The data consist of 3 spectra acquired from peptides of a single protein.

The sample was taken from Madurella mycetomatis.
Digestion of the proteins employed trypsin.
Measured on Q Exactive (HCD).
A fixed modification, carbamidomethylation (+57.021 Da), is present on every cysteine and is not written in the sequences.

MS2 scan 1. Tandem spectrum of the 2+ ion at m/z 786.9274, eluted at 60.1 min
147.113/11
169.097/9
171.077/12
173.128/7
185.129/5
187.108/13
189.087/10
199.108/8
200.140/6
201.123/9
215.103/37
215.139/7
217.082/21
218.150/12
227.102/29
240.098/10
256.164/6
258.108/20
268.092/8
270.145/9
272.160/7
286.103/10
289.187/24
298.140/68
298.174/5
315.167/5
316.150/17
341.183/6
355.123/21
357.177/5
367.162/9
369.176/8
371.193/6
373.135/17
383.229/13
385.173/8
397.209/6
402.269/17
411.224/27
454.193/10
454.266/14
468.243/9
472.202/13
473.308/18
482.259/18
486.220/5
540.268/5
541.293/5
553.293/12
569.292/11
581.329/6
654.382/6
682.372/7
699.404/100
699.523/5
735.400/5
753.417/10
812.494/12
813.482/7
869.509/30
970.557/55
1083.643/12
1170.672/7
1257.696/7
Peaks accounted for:
m/z 147.11: y1
m/z 218.15: y2
m/z 289.19: y3
m/z 402.27: y4
m/z 473.31: y5
m/z 699.40: y7
m/z 812.49: y8
m/z 869.51: y9
m/z 970.56: y10
m/z 1083.64: y11
m/z 1170.67: y12
m/z 1257.70: y13
m/z 215.10: b2
m/z 316.15: b3
m/z 200.14: y2-H2O
m/z 201.12: y2-NH3
m/z 272.16: y3-NH3
m/z 682.37: y7-NH3
m/z 298.14: b3-H2O
m/z 385.17: b4-H2O
m/z 472.20: b5-H2O
m/z 187.11: a2
m/z 171.08: internal TS-H2O
m/z 185.13: internal AL
m/z 189.09: internal TS
m/z 199.11: internal PE-CO
m/z 215.14: internal IT
m/z 217.08: internal DT
m/z 227.10: internal PE
m/z 256.16: internal ALA
m/z 397.21: internal GLPE
m/z 411.22: internal LPEA
m/z 482.26: internal PEALA
ID: VDTSSITGLPEALAAK
Match confidence: very high

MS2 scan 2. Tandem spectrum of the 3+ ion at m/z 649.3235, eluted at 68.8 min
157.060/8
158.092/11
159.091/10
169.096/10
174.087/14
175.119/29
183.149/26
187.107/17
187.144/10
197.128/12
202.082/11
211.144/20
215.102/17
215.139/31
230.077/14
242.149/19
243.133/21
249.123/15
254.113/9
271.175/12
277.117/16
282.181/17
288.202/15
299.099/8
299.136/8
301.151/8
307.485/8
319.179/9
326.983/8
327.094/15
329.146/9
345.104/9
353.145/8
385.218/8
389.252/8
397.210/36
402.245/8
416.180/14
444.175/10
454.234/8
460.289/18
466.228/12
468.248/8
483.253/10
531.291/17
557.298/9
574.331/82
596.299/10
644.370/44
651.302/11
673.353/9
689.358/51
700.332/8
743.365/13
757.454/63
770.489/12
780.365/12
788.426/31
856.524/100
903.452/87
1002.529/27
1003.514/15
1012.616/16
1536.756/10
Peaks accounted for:
m/z 175.12: y1
m/z 288.20: y2
m/z 389.25: y3
m/z 460.29: y4
m/z 574.33: y5
m/z 689.36: y6
m/z 788.43: y7
m/z 903.45: y8
m/z 1002.53: y9
m/z 202.08: b2
m/z 299.14: b3
m/z 483.25: b5
m/z 158.09: y1-NH3
m/z 271.18: y2-NH3
m/z 557.30: y5-NH3
m/z 466.23: b5-NH3
m/z 651.30: b7-H2O
m/z 780.37: b9-NH3
m/z 174.09: a2
m/z 282.18: internal PLA
m/z 329.15: internal VDN
m/z 397.21: internal PLAD
m/z 444.18: internal DVDN
m/z 468.25: internal PLADA
ID: NSPLADAAGFVDVDNATLR
Match confidence: very high

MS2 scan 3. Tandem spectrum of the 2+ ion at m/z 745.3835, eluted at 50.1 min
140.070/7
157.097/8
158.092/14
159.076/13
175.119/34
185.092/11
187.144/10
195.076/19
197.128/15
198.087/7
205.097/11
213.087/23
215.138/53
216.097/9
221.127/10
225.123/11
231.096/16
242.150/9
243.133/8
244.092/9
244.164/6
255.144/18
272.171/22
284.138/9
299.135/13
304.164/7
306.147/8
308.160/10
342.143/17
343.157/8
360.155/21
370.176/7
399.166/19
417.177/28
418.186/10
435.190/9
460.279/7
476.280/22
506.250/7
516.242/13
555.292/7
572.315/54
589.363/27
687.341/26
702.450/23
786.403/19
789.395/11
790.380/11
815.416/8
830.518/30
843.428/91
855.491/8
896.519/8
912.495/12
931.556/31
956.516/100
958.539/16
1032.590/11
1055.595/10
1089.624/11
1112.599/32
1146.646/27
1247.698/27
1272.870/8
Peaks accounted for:
m/z 175.12: y1
m/z 272.17: y2
m/z 572.32: y5
m/z 687.34: y6
m/z 786.40: y7
m/z 843.43: y8
m/z 956.52: y9
m/z 1055.60: y10
m/z 1112.60: y11
m/z 231.10: b2
m/z 435.19: b4
m/z 158.09: y1-NH3
m/z 255.14: y2-NH3
m/z 555.29: y5-NH3
m/z 213.09: b2-H2O
m/z 360.16: b3-H2O
m/z 417.18: b4-H2O
m/z 516.24: b5-H2O
m/z 157.10: internal GV
m/z 205.10: internal FG
m/z 216.10: internal DQ-CO
m/z 244.09: internal DQ
m/z 304.16: internal FGV
ID: ETFGVLGVDQATPR
Match confidence: very high

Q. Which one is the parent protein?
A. Sulfide:quinone oxidoreductase, mitochondrial (MMYC01_203765, A0A175W8U5).

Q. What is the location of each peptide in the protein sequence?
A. VDTSSITGLPEALAAK (153-168), NSPLADAAGFVDVDNATLR (318-336), ETFGVLGVDQATPR (413-426).

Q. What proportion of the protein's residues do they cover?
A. In residues: 49 of 458, or 11%.